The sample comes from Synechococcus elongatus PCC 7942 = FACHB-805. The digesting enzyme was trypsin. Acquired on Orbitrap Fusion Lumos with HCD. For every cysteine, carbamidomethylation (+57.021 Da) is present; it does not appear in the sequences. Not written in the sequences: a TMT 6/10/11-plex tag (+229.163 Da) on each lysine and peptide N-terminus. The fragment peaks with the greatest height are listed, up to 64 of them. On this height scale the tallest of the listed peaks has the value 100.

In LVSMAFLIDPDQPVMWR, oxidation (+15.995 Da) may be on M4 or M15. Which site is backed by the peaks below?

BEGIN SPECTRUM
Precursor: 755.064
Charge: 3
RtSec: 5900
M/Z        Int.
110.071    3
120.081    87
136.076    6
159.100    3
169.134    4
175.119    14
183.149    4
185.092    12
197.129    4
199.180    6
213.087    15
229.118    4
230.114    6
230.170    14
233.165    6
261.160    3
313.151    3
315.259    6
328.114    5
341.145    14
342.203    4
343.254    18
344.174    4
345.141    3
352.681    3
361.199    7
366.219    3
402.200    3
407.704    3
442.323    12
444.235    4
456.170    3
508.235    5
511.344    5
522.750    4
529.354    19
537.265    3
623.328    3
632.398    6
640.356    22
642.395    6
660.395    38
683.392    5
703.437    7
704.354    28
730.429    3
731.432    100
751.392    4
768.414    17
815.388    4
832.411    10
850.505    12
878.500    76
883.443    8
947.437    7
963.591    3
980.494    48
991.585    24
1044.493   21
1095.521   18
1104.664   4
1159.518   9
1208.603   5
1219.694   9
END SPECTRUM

It sits on M15: LVSMAFLIDPDQPVM[Oxidation]WR. The evidence from b4 at 660.395, b5 at 731.432 and b6 at 878.500 fits M15 and not M4.

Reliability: very strong
Annotated peaks:
| m/z | ion |
|---|---|
| 120.08 | imm. F |
| 169.13 | PV-28 internal |
| 175.12 | y1 |
| 185.09 | DP-28 internal |
| 197.13 | PV internal |
| 213.09 | DP internal |
| 229.12 | ID internal |
| 230.17 | whole tag |
| 233.17 | FL-28 internal |
| 261.16 | FL internal |
| 315.26 | a1 |
| 328.11 | DPD internal |
| 341.15 | PDQ internal |
| 342.20 | LID internal |
| 343.25 | b1 |
| 344.17 | y2-17 |
| 352.68 | y5^2+ |
| 361.20 | y2 |
| 442.32 | b2 |
| 444.24 | y3-64 |
| 456.17 | DPDQ internal |
| 508.24 | y3 |
| 511.34 | b3-18 |
| 522.75 | y8^2+ |
| 529.35 | b3 |
| 537.27 | PDQPV internal |
| 632.40 | a4 |
| 640.36 | y5-64 |
| 660.40 | b4 |
| 703.44 | a5 |
| 704.35 | y5 |
| 731.43 | b5 |
| 768.41 | y6-64 |
| 815.39 | y6-17 |
| 832.41 | y6 |
| 850.51 | a6 |
| 878.50 | b6 |
| 883.44 | y7-64 |
| 947.44 | y7 |
| 963.59 | a7 |
| 980.49 | y8-64 |
| 991.59 | b7 |
| 1044.49 | y8 |
| 1095.52 | y9-64 |
| 1104.66 | b8 |
| 1159.52 | y9 |
| 1208.60 | y10-64 |
| 1219.69 | b9 |